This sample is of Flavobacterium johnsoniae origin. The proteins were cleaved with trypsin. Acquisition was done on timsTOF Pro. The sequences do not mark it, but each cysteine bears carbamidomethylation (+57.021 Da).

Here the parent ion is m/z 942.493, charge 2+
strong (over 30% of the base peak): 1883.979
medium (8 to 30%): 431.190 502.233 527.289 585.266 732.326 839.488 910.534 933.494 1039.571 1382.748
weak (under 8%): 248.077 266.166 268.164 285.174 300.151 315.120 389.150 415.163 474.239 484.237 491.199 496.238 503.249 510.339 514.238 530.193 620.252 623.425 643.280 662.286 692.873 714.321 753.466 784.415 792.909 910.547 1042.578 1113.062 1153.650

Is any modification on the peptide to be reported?
No, nothing to report.

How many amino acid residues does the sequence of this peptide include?
17 residues in total.

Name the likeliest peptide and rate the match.
LADMATEIEASELLLHK
Confidence: high

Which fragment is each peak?
- 1883.979: p
- 933.494: p-H2O++
- 1039.571: y_9
- 732.326: b_7
- 910.534: y_8
- 431.190: b_4
- 585.266: b_6-H2O
- 839.488: y_7
- 502.233: b_5
- 1382.748: y_12
- 714.321: b_7-H2O
- 623.425: y_5
- 389.150: int ADMA
- 510.339: y_4
- 474.239: a_5
- 300.151: b_3
- 784.415: y_14-NH3++
- 792.909: y_14++

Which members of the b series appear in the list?
b3, b4, b5 and b7.